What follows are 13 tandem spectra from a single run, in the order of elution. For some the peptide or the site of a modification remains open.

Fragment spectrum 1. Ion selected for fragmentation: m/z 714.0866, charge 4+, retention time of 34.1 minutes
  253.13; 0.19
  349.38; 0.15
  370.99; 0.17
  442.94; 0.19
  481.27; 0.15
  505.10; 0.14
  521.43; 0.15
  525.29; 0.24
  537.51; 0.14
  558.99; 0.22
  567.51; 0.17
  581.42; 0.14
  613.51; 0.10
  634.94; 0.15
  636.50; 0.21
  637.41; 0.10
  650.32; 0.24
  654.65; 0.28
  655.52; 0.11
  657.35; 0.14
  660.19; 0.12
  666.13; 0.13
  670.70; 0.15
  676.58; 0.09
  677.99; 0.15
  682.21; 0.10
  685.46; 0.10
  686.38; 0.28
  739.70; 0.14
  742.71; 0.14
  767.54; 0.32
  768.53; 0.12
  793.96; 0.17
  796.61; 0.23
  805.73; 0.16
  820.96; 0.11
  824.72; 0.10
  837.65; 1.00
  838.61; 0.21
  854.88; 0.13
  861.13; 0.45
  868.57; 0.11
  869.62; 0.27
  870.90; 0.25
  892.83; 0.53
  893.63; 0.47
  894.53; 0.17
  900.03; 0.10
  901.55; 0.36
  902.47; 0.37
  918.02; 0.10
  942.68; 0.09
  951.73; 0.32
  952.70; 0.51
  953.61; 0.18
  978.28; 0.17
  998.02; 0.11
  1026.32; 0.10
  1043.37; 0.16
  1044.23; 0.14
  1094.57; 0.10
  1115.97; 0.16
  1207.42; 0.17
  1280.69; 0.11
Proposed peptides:
* IRPISSIGQVQSYM[+15.9949]EHHC[+57.0215]HNATDR picked at isotope +1 (prob. 0.70)
* IRPISSIGQVQSYM[+15.9949]EHHC[+57.0215]HN[+0.9840]ATDR (prob. 0.05)
Fragment assignments (top candidate): 837.65: y13 2+; 952.70: b9; 901.55: y14 2+; 767.54: b7; 654.65: b6; 558.99: y13 3+; 636.50: b6-H2O; 953.61: b9 iso1; 567.51: b5; 793.96: y12 2+; 349.38: b3-H2O; 768.53: b7 iso1; 655.52: b6 iso1; 637.41: b6-H2O iso1; 824.72: b8

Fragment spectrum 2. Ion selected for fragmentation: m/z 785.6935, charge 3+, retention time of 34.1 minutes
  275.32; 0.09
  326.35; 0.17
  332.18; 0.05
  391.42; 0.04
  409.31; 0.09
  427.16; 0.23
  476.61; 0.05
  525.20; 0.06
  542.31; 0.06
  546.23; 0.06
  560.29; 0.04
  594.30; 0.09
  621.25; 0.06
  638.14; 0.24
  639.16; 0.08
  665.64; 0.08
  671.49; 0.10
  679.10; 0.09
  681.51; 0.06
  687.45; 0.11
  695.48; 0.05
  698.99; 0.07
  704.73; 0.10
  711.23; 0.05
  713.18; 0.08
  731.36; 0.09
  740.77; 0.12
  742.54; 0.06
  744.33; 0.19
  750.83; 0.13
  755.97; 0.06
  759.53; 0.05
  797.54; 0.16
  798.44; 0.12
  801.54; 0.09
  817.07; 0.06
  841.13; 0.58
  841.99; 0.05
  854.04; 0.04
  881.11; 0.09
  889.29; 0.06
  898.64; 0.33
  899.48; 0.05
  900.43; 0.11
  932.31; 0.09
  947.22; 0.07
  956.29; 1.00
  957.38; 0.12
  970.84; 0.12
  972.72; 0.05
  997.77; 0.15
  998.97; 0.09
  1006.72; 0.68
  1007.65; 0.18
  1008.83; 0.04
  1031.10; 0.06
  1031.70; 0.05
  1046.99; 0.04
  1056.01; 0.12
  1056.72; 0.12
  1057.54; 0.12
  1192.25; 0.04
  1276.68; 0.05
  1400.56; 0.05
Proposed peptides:
* EDVTDN[+0.9840]SGYVSGYKGAGTYDKK (prob. 0.95)
Formula: C101H151N25O40
Precursor mass error: +1.6 ppm
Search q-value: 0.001
Fragment assignments: 956.29: y18 2+; 1006.72: y19 2+; 841.13: y16 2+; 898.64: y17 2+; 638.14: y12 2+; 427.16: b4-H2O; 744.33: b7-H2O; 797.54: y15 2+; 1056.01: y20 2+; 687.45: y13 2+; 704.73: y20 3+; 671.49: y19 3+; 594.30: y11 2+; 275.32: y2; 542.31: b5-H2O; 711.23: y6; 1046.99: y20-H2O 2+; 560.29: b5

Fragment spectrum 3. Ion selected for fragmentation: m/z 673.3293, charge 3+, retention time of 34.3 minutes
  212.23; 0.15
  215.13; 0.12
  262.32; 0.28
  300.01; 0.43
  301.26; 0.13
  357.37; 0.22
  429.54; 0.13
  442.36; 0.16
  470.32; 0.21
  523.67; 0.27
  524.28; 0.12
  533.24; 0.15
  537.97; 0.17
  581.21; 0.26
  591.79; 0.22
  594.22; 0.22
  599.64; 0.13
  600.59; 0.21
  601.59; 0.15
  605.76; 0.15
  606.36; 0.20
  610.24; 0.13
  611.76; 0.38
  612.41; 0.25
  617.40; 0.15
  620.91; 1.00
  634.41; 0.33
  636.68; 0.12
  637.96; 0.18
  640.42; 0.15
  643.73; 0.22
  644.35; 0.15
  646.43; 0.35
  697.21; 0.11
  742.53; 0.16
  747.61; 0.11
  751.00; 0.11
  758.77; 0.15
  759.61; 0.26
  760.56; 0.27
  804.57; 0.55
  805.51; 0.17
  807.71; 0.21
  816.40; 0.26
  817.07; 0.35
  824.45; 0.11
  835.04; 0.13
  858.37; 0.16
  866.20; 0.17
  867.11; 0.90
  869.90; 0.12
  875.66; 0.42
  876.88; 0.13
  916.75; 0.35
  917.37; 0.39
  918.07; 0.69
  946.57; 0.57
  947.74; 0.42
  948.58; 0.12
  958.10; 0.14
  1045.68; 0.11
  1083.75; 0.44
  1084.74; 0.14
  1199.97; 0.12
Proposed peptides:
* ALTTNC[+57.0215]VWTIEM[+15.9949]KP[+15.9949]GHK (prob. 0.35)
* ALTTNC[+57.0215]VWTIEMKP[+15.9949]GH[+15.9949]K (prob. 0.30)
Too few site-determining ions to place the modification firmly.
Fragment assignments (top candidate): 867.11: y14 2+; 946.57: b8; 947.74: b8 iso1; 917.37: y15 2+; 760.56: b7; 816.40: y13 2+; 759.61: y12 2+; 581.21: b10 2+; 858.37: y7; 524.28: b9 2+

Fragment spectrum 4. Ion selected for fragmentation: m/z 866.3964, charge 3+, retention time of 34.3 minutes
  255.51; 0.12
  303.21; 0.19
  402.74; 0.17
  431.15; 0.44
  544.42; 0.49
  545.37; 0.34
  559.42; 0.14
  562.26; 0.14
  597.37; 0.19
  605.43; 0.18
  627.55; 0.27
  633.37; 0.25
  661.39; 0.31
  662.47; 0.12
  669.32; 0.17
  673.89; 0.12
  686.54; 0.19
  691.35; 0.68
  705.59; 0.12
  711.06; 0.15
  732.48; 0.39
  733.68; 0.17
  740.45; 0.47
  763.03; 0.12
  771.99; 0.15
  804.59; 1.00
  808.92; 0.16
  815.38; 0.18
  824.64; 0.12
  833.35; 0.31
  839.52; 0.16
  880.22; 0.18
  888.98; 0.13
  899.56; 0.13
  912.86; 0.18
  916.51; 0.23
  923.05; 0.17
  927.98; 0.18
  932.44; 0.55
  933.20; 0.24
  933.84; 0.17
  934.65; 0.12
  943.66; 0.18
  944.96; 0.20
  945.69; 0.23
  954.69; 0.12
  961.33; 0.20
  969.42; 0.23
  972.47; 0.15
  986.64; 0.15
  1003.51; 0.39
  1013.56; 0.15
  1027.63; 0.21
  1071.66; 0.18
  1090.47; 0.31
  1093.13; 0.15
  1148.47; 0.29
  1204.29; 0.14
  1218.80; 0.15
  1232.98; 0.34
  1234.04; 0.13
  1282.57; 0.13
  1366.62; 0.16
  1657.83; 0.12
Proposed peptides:
* EREM[+15.9949]VATQQEM[+31.9898]NDAQLMLQQR (prob. 0.85)
Formula: C102H173N33O40S3
Precursor mass error: -0.2 ppm
Fragment assignments: 691.35: b11 2+; 544.42: y4; 431.15: y3; 732.48: b6; 833.35: b7; 661.39: b5; 633.37: a5; 969.42: y16 2+ or y8-H2O; 916.51: y7; 1027.63: b17 2+; 961.33: b8; 303.21: y2; 815.38: b7-H2O; 933.84: y15 2+; 562.26: b4; 899.56: y7-NH3; 662.47: b5 iso1

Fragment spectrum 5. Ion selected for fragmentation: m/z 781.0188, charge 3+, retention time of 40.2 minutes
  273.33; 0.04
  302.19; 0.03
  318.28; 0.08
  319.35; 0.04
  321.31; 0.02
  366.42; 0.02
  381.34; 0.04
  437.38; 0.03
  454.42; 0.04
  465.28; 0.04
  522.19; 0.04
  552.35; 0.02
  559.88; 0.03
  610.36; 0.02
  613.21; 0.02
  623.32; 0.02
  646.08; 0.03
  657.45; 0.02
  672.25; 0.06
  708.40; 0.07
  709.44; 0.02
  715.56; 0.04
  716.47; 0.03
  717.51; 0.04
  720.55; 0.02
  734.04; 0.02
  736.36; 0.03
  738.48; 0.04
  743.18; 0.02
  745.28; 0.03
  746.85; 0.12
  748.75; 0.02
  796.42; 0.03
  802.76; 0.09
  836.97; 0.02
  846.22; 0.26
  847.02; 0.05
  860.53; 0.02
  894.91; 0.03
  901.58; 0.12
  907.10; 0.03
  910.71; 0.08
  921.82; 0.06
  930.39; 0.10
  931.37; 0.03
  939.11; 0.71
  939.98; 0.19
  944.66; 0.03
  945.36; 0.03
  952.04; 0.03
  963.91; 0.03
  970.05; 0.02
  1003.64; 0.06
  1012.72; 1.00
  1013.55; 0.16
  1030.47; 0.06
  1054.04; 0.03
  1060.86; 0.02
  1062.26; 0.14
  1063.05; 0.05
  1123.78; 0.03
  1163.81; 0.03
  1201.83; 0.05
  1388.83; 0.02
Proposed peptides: no confident match

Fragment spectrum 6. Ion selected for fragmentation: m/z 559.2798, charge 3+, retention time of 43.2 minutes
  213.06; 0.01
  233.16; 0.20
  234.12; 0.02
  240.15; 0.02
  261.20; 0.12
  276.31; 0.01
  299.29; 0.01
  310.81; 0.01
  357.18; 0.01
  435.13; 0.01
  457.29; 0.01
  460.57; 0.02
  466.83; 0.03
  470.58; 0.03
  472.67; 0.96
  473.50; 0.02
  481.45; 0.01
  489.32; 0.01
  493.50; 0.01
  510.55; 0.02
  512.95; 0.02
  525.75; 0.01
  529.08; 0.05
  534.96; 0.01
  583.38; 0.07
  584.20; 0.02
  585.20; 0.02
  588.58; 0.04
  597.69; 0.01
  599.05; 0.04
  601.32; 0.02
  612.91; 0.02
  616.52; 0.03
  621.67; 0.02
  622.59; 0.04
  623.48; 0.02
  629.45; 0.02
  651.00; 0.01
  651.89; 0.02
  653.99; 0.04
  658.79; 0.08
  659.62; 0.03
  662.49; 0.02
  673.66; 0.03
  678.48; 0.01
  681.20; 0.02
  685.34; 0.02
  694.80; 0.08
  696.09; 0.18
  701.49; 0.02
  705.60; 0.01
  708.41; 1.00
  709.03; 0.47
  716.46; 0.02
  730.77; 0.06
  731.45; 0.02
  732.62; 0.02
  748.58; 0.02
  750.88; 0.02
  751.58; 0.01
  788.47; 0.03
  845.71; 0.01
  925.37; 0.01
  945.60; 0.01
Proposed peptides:
* AAARGEAGM[+15.9949]GDGARLTR (prob. 0.25)
Fragment assignments: 653.99: y13 2+; 616.52: y5; 673.66: y6; 788.47: y7

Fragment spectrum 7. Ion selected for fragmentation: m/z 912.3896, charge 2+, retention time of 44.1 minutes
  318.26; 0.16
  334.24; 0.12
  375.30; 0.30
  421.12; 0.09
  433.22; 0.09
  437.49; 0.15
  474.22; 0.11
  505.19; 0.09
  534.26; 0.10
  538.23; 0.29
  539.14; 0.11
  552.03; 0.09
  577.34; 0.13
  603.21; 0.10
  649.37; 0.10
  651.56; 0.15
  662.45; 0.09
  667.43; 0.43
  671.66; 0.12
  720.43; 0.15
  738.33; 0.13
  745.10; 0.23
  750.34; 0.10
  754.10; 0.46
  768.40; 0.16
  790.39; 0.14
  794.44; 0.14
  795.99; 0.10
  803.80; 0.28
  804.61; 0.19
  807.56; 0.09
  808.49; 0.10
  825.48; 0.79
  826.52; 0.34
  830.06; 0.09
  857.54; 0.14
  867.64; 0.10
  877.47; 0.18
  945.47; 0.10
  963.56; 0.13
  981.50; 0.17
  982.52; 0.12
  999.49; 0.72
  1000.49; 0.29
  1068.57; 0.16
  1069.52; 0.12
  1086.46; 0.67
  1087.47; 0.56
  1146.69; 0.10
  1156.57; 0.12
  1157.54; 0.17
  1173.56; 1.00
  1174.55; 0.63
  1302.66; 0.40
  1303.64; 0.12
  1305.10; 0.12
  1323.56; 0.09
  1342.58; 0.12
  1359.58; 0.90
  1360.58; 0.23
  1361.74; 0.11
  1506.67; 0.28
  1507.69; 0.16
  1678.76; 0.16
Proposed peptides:
* FAVFGESSSSGTEM[+31.9898]NNK (prob. 0.90)
Formula: C75H114N20O31S
Precursor mass error: -1.8 ppm
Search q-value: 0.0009
Fragment assignments: 1173.56: y11; 1359.58: y13; 825.48: b8 or y7; 999.49: y9; 1086.46: y10; 1174.55: y11 iso1; 1087.47: y10 iso1; 754.10: y14 2+; 667.43: y5; 1302.66: y12; 375.30: y3; 538.23: y4; 1000.49: y9 iso1; 1506.67: y14; 1360.58: y13 iso1; 981.50: b10-H2O or y9-H2O; 1157.54: b12; 318.26: b3; 1507.69: y14 iso1; 768.40: y6; 720.43: b7-H2O; 738.33: b7; 1303.64: y12 iso1; 1342.58: y13-NH3; 539.14: y4 iso1; 750.34: y6-H2O; 649.37: y5-H2O

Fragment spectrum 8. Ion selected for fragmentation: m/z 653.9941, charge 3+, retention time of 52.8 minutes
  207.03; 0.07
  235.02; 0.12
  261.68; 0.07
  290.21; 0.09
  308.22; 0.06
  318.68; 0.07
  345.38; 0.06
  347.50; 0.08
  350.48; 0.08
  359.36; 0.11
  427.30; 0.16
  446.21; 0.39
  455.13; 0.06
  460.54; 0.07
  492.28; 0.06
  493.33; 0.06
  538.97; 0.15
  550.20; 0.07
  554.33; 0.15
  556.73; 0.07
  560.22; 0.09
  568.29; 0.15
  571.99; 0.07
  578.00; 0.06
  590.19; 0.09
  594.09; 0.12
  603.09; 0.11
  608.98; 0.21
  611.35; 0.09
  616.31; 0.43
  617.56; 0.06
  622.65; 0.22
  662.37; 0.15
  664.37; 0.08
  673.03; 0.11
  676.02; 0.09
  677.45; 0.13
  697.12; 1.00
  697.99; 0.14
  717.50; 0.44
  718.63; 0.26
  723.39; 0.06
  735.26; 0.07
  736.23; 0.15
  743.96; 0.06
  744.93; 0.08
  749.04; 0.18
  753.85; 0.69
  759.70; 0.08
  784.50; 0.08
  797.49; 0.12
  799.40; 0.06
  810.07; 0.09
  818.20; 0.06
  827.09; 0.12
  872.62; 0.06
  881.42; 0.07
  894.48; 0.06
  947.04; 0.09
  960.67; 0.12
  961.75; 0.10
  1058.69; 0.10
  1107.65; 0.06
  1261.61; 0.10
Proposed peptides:
* GSYFITSKDN[+0.9840]ETGITGIR (prob. 0.95)
Formula: C85H134N22O31
Precursor mass error: +1.0 ppm
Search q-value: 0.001
Fragment assignments: 697.12: y13 2+; 753.85: y14 2+; 717.50: y7; 616.31: y6; 446.21: y4; 718.63: y7 iso1; 622.65: b11 2+; 749.04: b14-H2O 2+; 538.97: y10 2+; 568.29: b5; 827.09: y15 2+; 673.03: b12 2+; 603.09: y11 2+; 359.36: y7 2+; 290.21: b3-H2O; 550.20: b5-H2O; 799.40: b15-H2O 2+; 345.38: y3; 455.13: b4; 308.22: b3

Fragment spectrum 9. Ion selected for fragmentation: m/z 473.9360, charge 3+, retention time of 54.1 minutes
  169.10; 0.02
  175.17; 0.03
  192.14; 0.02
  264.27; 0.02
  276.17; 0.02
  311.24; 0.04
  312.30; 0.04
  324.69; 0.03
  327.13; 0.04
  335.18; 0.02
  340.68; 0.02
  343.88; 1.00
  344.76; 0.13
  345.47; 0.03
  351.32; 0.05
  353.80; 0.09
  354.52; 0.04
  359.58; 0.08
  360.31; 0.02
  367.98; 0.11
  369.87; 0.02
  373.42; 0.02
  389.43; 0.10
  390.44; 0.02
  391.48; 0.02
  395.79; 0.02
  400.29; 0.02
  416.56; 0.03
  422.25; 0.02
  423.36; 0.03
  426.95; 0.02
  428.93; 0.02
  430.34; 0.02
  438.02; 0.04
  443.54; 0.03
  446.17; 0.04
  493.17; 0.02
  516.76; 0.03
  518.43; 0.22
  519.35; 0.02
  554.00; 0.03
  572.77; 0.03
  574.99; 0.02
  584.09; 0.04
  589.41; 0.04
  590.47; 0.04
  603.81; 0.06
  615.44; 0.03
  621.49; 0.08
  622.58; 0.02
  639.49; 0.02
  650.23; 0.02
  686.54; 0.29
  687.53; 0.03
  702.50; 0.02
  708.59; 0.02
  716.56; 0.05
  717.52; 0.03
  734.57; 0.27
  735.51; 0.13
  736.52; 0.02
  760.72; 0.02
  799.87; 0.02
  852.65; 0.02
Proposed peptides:
* ELH[+57.0215]LAIPAEITR (prob. 0.50)
* E[+57.0215]LHLAIPAEITR (prob. 0.20)
Too few site-determining ions to place the modification firmly.
Fragment assignments (top candidate): 343.88: y6 2+; 686.54: y6; 734.57: b6; 518.43: y4; 735.51: b6 iso1; 367.98: b6 2+; 389.43: y3; 621.49: b5; 716.56: b6-H2O; 416.56: b7 2+; 687.53: y6 iso1; 175.17: y1; 852.65: y8-H2O; 622.58: b5 iso1; 519.35: y4 iso1; 390.44: y3 iso1

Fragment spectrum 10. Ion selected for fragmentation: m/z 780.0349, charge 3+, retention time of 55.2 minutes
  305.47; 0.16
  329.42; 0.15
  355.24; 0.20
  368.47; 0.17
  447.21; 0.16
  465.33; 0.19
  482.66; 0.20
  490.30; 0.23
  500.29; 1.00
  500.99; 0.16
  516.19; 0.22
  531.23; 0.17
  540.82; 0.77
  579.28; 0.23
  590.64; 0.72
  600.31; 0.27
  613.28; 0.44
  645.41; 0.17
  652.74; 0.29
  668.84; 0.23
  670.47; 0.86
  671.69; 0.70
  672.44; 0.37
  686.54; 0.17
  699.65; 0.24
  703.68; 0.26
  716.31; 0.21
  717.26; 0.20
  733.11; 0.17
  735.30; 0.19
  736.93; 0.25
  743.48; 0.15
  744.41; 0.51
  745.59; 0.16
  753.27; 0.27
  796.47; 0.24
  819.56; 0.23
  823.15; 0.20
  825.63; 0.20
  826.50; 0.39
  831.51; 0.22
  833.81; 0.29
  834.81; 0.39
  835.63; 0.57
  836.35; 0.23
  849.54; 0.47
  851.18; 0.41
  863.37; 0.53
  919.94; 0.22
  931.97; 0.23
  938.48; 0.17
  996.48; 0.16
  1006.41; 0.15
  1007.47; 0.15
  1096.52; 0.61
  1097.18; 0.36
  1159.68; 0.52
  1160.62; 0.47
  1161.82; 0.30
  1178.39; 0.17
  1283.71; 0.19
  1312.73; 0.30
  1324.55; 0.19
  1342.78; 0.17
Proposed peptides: unknown

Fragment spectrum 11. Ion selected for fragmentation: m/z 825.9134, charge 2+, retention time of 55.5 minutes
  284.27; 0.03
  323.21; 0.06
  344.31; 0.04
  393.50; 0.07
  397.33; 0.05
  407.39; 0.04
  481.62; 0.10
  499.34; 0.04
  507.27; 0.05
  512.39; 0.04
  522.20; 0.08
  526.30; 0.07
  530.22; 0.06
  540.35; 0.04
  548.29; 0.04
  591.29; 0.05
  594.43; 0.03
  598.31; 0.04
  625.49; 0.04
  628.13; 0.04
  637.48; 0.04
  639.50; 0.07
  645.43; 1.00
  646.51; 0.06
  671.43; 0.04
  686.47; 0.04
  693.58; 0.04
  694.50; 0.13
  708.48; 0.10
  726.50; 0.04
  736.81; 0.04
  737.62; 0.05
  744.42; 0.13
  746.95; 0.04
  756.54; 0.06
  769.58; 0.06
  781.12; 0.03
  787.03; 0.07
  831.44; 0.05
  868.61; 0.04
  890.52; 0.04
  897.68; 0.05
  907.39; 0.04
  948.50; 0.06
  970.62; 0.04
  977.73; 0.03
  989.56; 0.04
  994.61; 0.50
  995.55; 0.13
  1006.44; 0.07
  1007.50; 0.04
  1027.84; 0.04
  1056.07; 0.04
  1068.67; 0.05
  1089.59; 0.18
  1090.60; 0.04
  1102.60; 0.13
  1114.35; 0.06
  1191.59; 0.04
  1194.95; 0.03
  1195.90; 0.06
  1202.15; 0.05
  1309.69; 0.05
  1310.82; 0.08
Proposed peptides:
* VN[+0.9840]ELSLYSVPEGQSK (prob. 0.95)
Formula: C72H115N17O27
Precursor mass error: -1.6 ppm
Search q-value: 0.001
Fragment assignments: 645.43: y6; 994.61: y9; 1089.59: y10-H2O; 744.42: y7; 995.55: y9 iso1; 526.30: b5-H2O; 1006.44: b9; 639.50: b6-H2O; 646.51: y6 iso1; 530.22: y5-H2O; 831.44: y8; 907.39: b8; 1007.50: b9 iso1; 890.52: b8-NH3; 726.50: y7-H2O; 548.29: y5; 989.56: b9-NH3

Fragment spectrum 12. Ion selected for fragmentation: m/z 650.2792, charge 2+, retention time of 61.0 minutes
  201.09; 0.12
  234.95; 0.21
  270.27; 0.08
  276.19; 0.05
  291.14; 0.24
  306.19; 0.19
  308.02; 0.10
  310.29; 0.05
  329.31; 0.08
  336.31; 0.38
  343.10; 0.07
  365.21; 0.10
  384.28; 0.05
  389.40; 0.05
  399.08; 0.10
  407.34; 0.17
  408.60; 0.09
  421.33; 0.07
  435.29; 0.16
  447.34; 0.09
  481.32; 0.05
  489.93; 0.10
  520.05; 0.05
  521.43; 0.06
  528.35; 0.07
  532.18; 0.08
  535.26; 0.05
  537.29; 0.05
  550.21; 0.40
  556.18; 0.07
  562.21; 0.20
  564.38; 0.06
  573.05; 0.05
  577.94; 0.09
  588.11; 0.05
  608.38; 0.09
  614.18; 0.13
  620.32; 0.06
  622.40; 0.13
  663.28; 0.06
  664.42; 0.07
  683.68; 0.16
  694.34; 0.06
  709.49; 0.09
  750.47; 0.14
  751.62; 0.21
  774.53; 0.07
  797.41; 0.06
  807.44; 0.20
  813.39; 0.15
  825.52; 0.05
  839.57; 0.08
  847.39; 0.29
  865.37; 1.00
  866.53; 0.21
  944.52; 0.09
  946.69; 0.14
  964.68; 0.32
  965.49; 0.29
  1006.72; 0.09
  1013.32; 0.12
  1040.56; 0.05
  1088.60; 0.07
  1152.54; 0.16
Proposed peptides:
* N[+0.9840]GYVDSIEDMR (prob. 0.95)
Formula: C53H82N14O22S
Precursor mass error: -0.8 ppm
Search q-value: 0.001
Fragment assignments: 865.37: y7; 550.21: y4 or b5; 336.31: b3; 964.68: y8; 847.39: y7-H2O; 866.53: y7 iso1; 306.19: y2; 407.34: a4; 435.29: b4; 750.47: y6 or b7; 308.02: a3; 532.18: b5-H2O or y4-H2O; 421.33: y3; 564.38: y9 2+; 663.28: y5; 620.32: b6-NH3

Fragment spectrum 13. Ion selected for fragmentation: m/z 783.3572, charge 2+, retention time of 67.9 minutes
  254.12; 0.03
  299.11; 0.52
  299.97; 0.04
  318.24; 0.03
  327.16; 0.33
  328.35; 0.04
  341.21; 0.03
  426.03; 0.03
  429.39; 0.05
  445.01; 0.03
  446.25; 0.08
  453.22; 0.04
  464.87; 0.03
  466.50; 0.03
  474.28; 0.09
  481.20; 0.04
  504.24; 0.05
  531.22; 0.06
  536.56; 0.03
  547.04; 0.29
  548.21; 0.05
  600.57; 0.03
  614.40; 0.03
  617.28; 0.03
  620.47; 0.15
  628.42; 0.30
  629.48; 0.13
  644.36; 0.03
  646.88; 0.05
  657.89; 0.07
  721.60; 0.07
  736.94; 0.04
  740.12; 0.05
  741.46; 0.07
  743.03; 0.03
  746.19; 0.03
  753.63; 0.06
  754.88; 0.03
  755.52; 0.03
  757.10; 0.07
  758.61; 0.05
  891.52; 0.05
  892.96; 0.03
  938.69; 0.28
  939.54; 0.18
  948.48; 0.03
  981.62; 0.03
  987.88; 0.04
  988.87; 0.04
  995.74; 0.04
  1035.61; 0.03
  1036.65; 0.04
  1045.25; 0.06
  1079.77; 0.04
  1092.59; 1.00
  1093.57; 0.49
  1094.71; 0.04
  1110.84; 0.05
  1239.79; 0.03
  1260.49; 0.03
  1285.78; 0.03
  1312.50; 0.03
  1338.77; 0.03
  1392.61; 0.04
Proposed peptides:
* M[+31.9898]YFPGYFPNELR (prob. 0.90)
Formula: C74H100N16O20S
Precursor mass error: -1.4 ppm
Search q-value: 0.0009
Fragment assignments: 1092.59: y9; 299.11: a2; 1093.57: y9 iso1; 327.16: b2; 628.42: y5 or b5; 547.04: y9 2+; 938.69: y7; 939.54: y7 iso1; 620.47: y10 2+; 474.28: b3; 446.25: a3; 531.22: y4; 1239.79: y10; 1035.61: b8; 1260.49: b10-H2O

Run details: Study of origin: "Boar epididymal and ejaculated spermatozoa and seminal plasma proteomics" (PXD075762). organism=Sus scrofa domesticus. SDS protein extraction, SDS-PAGE (4-20%) cut into 20 bands, in-gel digestion, C18 zip-tip cleanup; nanoLC (PepMap C18 50 cm, 90 min gradient) on LTQ Orbitrap Velos, positive DDA top-20 CID. The sample: strain: Pietrain; material: ejaculated spermatozoa; health: mature fertile; fraction: gel band 16; extract: SDS extraction, SDS-PAGE in-gel tryptic digest. Digest: trypsin. Note that the data were acquired on LTQ Orbitrap Velos with CID fragmentation. Fragment masses are of low resolution, good to about 0.5 m/z.